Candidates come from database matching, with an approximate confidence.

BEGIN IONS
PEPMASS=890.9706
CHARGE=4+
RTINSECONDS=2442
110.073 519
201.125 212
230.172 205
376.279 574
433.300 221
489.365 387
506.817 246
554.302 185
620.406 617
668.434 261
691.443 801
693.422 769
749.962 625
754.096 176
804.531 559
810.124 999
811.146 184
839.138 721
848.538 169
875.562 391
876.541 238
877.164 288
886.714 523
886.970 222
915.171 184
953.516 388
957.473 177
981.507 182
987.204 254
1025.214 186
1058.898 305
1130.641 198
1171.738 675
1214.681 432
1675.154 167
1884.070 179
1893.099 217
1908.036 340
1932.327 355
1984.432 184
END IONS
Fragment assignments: 376.279 y1 +K(tmt), 489.365 y2 +L, 620.406 y3 +M, 691.443 y4 +A, 804.531 y5 +L, 875.562 y6 +A, 506.817 y7^2+ +H, 668.434 y10^2+ +IPL, 1130.641 y18^2+, 754.096 y18^3+, 1214.681 y20^2+ +PA, 810.124 y20^3+, 839.138 y21^3+ +S, 915.171 y23^3+ +DL, 953.516 y24^3+ +D, 987.204 y25^3+ +T, 1025.214 y26^3+ +N, 1058.898 y27^3+ +T, 201.125 b2 +VT, 957.473 b27^3+, 886.714 p-17^4+, 110.073 imm. H, 230.172 whole tag, 886.970 p-17^4+ isotope
Top candidate: VTGETNTDDLSPAPDAWSRPDIPLHALAMLK(tmt), probability 99%
Modified residues: a TMT 6/10/11-plex tag on K31
Elemental formula: C154[13C]4H251N40[15N]O50S
Precursor error: +9.8 ppm
Explained intensity: 66%
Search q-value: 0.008
Neutral mass: 3559.853 Da

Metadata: Proteins were digested with trypsin. Fragmentation used: HCD.